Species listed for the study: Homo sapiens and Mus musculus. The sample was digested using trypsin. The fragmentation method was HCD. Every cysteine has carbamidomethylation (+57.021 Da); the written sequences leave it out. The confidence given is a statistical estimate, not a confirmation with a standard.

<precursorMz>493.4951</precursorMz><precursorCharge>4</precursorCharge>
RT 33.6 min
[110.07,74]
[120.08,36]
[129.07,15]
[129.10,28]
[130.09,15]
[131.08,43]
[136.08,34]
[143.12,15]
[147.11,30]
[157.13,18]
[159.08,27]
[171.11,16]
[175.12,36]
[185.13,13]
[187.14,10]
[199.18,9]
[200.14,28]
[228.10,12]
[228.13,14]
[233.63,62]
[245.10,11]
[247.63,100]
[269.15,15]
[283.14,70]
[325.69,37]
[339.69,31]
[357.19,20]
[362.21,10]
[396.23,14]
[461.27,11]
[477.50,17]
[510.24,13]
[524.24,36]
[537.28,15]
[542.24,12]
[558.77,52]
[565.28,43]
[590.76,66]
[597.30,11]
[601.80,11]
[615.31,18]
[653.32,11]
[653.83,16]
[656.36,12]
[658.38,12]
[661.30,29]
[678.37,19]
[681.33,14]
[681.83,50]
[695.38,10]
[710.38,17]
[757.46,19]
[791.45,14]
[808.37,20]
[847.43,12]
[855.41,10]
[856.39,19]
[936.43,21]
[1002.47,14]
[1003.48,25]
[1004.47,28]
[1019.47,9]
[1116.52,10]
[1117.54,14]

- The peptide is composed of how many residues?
  The peptide is 16 residues long.

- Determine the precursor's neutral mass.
  Neutral mass = 4 × (m/z − 1.00728) = 1969.951 Da.

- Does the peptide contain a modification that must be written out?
  Yes, it has oxidation on M9.

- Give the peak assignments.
  Imm-H (110.07), Imm-F (120.08), int(AI-CO) (157.13), y1 (175.12), int(AI) (185.13), int(PM[+15.9949]) (245.10), b4++ (247.63), b5++ (283.14), b6++ (339.69), b3 (357.19), b7++ (396.23), prec-CH4SO++++ (477.50), y8-CH4SO++ (510.24), y4 (524.24), y8++ (542.24), y9-CH4SO++ (558.77), b5 (565.28), y9++ (590.76), y5 (661.30), b6 (678.37), b7 (791.45), y6 (808.37), y7 (936.43), y8-CH4SO (1019.47), y9-CH4SO (1116.52)

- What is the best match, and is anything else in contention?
  REAHAILPM[+15.9949]QFHSFDR
Match confidence: 99%

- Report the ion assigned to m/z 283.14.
  The m/z 283.14 peak is b5++, meaning the first 5 residues (REAHA), charge 2+.